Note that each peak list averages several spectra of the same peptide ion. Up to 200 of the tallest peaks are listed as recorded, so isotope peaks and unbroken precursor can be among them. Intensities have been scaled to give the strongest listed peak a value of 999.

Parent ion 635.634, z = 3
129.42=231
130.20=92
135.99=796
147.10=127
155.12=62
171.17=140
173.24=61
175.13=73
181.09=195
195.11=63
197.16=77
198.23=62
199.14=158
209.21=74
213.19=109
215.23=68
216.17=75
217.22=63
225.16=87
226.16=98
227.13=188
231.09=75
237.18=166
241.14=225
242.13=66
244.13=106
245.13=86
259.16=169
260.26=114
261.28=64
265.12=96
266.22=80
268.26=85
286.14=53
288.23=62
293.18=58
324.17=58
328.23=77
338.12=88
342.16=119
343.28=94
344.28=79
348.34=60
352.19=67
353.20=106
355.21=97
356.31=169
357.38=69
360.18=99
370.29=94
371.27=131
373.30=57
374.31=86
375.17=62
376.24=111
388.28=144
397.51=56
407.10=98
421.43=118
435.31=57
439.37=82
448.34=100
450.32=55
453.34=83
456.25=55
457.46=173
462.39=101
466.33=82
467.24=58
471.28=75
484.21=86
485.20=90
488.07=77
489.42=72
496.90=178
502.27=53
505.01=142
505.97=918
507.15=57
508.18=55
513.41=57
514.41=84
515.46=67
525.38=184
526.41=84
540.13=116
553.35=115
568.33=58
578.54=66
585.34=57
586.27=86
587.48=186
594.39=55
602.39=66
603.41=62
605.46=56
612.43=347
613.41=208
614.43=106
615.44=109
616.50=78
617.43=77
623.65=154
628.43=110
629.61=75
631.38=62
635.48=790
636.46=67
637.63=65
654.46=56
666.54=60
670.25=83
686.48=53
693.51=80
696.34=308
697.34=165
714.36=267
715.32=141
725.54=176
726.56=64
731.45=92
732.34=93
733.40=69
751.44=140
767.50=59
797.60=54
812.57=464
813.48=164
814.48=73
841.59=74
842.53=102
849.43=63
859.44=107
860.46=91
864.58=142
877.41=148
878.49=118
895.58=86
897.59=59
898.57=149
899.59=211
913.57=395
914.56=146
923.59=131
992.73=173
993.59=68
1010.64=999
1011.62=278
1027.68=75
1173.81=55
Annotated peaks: y1+ = 147.10 | y2+ = 260.26 | y3+ = 388.28 | y4+ = 525.38 | y5+ = 612.43 | y6+ = 725.54 | y7+ = 812.57 | y8+ = 913.57 | y8++ = 457.46 | y9+ = 1010.64 | y9++ = 505.97 | y10+ = 1173.81 | y10++ = 587.48 | b2+ = 244.13 | b3+ = 373.30 | b4+ = 502.27 | b5+ = 631.38 | b6+ = 732.34 | y3-H2O+ = 370.29 | y3-NH3+ = 371.27 | y5-H2O+ = 594.39 | b2-H2O+ = 226.16 | b2-NH3+ = 227.13 | b3-H2O+ = 355.21 | b4-H2O+ = 484.21 | b4-NH3+ = 485.20 | b6-H2O+ = 714.36 | b7-H2O+ = 877.41 | a2+ = 216.17 | b8++ or y9-H2O++ = 496.90 | imm Y = 135.99 | y4+ isotope = 526.41 | y6+ isotope = 726.56 | y7+ isotope = 813.48 | y8+ isotope = 914.56 | y9+ isotope = 1011.62
Candidate: QDEEETYPTSLSHQIK - very strong, 99%
Modified residues: none | Matched intensity: 40% | Bond coverage: 14 of 15 | Order not shown by the fragments: Q1-D2

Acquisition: The sample material stems from Zea mays. Fragmentation mode: HCD. MS2 resolution: low (0.5 m/z tolerance).